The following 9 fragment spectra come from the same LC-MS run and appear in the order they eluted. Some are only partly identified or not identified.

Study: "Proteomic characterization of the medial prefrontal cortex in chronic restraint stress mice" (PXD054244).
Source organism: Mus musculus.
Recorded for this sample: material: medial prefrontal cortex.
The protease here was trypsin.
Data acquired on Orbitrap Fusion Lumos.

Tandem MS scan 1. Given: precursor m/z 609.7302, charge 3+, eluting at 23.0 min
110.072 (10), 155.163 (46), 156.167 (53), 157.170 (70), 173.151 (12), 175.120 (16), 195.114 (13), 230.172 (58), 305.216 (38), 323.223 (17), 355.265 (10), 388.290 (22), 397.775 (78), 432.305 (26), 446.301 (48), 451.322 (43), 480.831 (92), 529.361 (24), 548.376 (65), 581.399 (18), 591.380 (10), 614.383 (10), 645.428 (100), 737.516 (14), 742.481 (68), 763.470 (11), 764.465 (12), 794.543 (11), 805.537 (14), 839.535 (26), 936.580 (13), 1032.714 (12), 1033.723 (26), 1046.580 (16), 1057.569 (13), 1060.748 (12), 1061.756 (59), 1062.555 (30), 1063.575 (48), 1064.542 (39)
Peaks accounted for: 451.322 -> y1 +K[+304.2071], 548.376 -> y2 +P, 645.428 -> y3 +P, 742.481 -> y4 +P, 839.535 -> y5 +P, 936.580 -> y6 +P, 737.516 -> b1 +[+304.2071]-K[+304.2071], 794.543 -> b2 +G, 397.775 -> b2^2+, 446.301 -> b3^2+ +P, 305.216 -> intact tag
Best candidate: [+304.2071]-K[+304.2071]GPPPPPPK[+304.2071] (99%)
Chemical formula: C68[13C]21H146N14[15N]6O19 | Theoretical neutral mass: 1826.1600 Da

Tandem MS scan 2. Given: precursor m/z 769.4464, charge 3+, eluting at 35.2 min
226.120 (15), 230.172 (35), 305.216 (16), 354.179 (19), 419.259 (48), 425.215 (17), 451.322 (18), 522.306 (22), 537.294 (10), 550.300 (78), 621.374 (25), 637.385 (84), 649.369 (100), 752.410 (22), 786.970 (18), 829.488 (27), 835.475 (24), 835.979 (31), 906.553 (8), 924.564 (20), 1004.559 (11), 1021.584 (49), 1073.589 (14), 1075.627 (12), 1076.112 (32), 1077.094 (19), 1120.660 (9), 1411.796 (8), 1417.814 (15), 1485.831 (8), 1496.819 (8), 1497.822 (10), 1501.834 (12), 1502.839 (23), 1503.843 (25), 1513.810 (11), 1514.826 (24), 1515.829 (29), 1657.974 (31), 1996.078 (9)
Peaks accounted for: 451.322 -> y1 +K[+304.2071], 637.385 -> y3 +GE, 752.410 -> y4 +D, 1021.584 -> y6 +IR, 1120.660 -> y7 +V, 1657.974 -> y12, 829.488 -> y12^2+, 419.259 -> b1 +[+304.2071]-N, 550.300 -> b2 +M, 649.369 -> b3 +V, 1073.589 -> b7, 835.475 -> b12^2+, 1004.559 -> y6-17, 522.306 -> a2, 621.374 -> a3, 226.120 -> PQ internal, 354.179 -> PQQ internal, 425.215 -> PQQA internal, 305.216 -> intact tag, 835.979 -> b12^2+ isotope
Best candidate: [+304.2071]-NMVPQQALVIRDGEK[+304.2071] (99%)
Chemical formula: C88[13C]14H174N24[15N]4O29S | Theoretical neutral mass: 2305.3073 Da | Protein match: Sodium/potassium-transporting ATPase subunit alpha-4 (Atp1a4, Q9WV27) | Protein positions: 173-187

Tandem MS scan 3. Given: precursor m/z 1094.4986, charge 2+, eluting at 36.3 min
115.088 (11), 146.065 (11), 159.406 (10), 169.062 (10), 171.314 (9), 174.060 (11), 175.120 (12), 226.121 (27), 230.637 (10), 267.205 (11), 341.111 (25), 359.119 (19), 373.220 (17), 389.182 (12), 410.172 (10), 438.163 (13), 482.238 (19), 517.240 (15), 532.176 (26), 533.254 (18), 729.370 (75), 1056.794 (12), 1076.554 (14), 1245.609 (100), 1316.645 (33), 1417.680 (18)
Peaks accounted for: 175.120 -> y1 +R, 373.220 -> y3 +PT, 533.254 -> y4 +C[+57.0215], 729.370 -> y6 +PV, 1245.609 -> y10, 1316.645 -> y11 +A, 1417.680 -> y12 +T, 174.060 -> b1 +[+42.0106]-M, 532.176 -> b5, 146.065 -> a1, 226.121 -> PQ internal, 359.119 -> EGDG internal, 389.182 -> PQY internal, 517.240 -> PQYQ internal
Best candidate: [+42.0106]-MEGDGPAATAPQYQPVC[+57.0215]PTR (90%)
Chemical formula: C92H142N26O32S2 | Theoretical neutral mass: 2186.9725 Da | Protein match: Protein N-terminal glutamine amidohydrolase (Ntaq1, Q80WB5) | Protein positions: 1-20

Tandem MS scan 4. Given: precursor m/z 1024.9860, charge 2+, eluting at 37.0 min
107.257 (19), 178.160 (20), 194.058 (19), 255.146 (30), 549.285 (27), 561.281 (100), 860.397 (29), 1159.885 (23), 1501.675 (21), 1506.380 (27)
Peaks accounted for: 561.281 -> y5, 860.397 -> y8 +PSD, 549.285 -> b2 +[+304.2071]-ED, 255.146 -> y2-17
Best candidate: [+304.2071]-EDYSQYVPSDGTMPR (60%); or anything else (40%)

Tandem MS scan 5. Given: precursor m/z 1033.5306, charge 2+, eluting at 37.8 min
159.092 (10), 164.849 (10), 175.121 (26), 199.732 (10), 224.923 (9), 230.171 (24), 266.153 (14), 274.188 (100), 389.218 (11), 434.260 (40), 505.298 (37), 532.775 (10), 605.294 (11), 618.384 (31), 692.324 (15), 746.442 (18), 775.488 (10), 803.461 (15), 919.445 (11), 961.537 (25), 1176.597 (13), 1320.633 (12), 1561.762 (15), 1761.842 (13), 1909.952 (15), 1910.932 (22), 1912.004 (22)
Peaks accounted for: 175.121 -> y1 +R, 274.188 -> y2 +V, 389.218 -> y3 +D, 605.294 -> y5 +SE, 692.324 -> y6 +S, 919.445 -> y8 +QV, 1320.633 -> y12, 1561.762 -> y14 +LQ, 434.260 -> b1 +[+304.2071]-E, 505.298 -> b2 +A, 618.384 -> b3 +L, 746.442 -> b4 +Q, 803.461 -> b5 +G, 961.537 -> b7 +SA, 159.092 -> immonium W
Best candidate: [+304.2071]-EALQGSAWQVSSEDVR (99%)
Chemical formula: C82[13C]7H141N23[15N]2O31 | Theoretical neutral mass: 2065.0401 Da | Protein match: Ribosomal biogenesis protein LAS1L (Las1l, A2BE28) | Protein positions: 672-687

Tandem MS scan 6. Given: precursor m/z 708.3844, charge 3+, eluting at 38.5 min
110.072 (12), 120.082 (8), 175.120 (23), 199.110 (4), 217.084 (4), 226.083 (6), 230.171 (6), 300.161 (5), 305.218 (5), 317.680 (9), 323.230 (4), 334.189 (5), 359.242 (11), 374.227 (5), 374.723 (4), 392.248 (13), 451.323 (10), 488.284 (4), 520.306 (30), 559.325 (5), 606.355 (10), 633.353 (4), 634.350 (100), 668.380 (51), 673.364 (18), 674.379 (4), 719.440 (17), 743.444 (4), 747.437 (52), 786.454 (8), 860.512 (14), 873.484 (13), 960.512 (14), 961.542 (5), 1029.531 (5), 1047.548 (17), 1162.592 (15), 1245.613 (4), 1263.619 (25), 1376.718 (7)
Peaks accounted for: 175.120 -> y1 +R, 359.242 -> y3 +AI, 488.284 -> y4 +E, 559.325 -> y5 +A, 673.364 -> y6 +N, 786.454 -> y7 +L, 873.484 -> y8 +S, 960.512 -> y9 +S, 1047.548 -> y10 +S, 1263.619 -> y12 +TD, 1376.718 -> y13 +I, 392.248 -> b1 +[+304.2071]-S, 520.306 -> b2 +Q, 634.350 -> b3 +N, 747.437 -> b4 +I, 860.512 -> b5 +I, 1029.531 -> y10-18, 1245.613 -> y12-18, 606.355 -> a3, 719.440 -> a4, 217.084 -> TD internal, 305.218 -> intact tag
Best candidate: [+304.2071]-SQNIITDSSSLNAEAIR (99%)
Chemical formula: C82[13C]7H152N24[15N]2O33 | Theoretical neutral mass: 2122.1191 Da | Protein match: Spectrin beta chain, non-erythrocytic 1 (Sptbn1, Q62261) | Protein positions: 1548-1564

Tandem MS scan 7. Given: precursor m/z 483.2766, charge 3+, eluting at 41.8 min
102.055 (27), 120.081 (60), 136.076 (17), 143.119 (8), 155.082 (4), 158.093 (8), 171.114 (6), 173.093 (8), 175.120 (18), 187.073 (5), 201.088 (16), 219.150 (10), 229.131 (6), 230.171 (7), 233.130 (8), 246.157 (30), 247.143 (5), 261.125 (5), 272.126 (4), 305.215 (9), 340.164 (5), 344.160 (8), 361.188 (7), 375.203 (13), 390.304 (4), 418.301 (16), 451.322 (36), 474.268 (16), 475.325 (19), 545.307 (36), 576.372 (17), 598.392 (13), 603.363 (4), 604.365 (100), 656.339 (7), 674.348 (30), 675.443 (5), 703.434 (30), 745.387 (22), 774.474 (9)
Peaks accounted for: 175.120 -> y1 +R, 246.157 -> y2 +A, 375.203 -> y3 +E, 474.268 -> y4 +V, 545.307 -> y5 +A, 674.348 -> y6 +E, 745.387 -> y7 +A, 418.301 -> b1 +[+304.2071]-L, 475.325 -> b2 +G, 604.365 -> b3 +E, 703.434 -> b4 +V, 774.474 -> b5 +A, 158.093 -> y1-17, 229.131 -> y2-17, 656.339 -> y6-18, 390.304 -> a1, 576.372 -> a3, 675.443 -> a4, 143.119 -> VA-28 internal, 171.114 -> VA internal, 173.093 -> AE-28 internal, 187.073 -> GE internal, 201.088 -> AE internal, 272.126 -> AEA internal, 102.055 -> immonium E, 305.215 -> intact tag
Best candidate: [+304.2071]-LGEVAEAVEAR (99%)
Chemical formula: C56[13C]7H107N15[15N]2O21 | Theoretical neutral mass: 1446.8003 Da | Protein match: Calcipressin-1 (Rcan1, Q9JHG6) | Protein positions: 10-20

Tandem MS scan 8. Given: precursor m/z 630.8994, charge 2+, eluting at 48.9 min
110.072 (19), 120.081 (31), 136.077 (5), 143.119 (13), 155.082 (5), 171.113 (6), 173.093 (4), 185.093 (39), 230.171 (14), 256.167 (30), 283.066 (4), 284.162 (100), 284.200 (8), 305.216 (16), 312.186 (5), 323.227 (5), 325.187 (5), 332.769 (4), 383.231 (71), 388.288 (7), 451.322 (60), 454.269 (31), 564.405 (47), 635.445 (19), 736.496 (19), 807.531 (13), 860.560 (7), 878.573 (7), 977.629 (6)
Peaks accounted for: 451.322 -> y1 +K[+304.2071], 564.405 -> y2 +L, 635.445 -> y3 +A, 736.496 -> y4 +T, 807.531 -> y5 +A, 878.573 -> y6 +A, 977.629 -> y7 +V, 185.093 -> b2 +[+42.0106]-AA, 284.162 -> b3 +V, 383.231 -> b4 +V, 454.269 -> b5 +A, 860.560 -> y6-18, 256.167 -> a3, 143.119 -> AV-28 internal, 155.082 -> AT-18 internal, 171.113 -> AV internal, 173.093 -> AT internal, 305.216 -> intact tag
Best candidate: [+42.0106]-AAVVAATALK[+304.2071] (99%)
Chemical formula: C51[13C]7H102N12[15N]2O16 | Theoretical neutral mass: 1259.7774 Da | Protein match: Probable thioesterase PNKD (Pnkd, Q69ZP3) | Protein positions: 2-11

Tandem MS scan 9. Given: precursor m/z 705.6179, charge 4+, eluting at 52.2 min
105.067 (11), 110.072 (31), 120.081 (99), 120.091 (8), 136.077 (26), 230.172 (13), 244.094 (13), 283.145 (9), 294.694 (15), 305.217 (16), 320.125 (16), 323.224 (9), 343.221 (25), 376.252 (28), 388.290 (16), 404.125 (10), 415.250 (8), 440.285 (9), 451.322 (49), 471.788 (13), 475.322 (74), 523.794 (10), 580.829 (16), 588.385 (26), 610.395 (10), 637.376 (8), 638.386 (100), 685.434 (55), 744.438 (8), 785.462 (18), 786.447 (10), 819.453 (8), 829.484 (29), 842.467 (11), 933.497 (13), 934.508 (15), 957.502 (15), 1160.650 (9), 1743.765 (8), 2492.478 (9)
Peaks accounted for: 451.322 -> y1 +K[+304.2071], 588.385 -> y2 +H, 294.694 -> y2^2+, 685.434 -> y3 +P, 343.221 -> y3^2+, 829.484 -> y5 +GS, 415.250 -> y5^2+, 471.788 -> y6^2+ +L, 1160.650 -> y8 +SM, 580.829 -> y8^2+, 637.376 -> y9^2+ +L, 376.252 -> b1 +[+304.2071]-A, 475.322 -> b2 +V, 638.386 -> b3 +Y, 785.462 -> b4 +F, 842.467 -> b5 +G, 957.502 -> b6 +D, 610.395 -> a3, 244.094 -> QD internal, 320.125 -> FGD internal, 404.125 -> C[+57.0215]QD internal, 110.072 -> immonium H, 120.081 -> immonium F, 136.077 -> immonium Y, 305.217 -> intact tag
Best candidate: [+304.2071]-AVYFGDSC[+57.0215]QDVLSMLGSPHK[+304.2071] (99%)
Chemical formula: C112[13C]14H197N27[15N]4O37S2 | Theoretical neutral mass: 2818.4279 Da | Protein match: Phagosome assembly factor 1 (Phaf1, Q922R1) | Protein positions: 238-257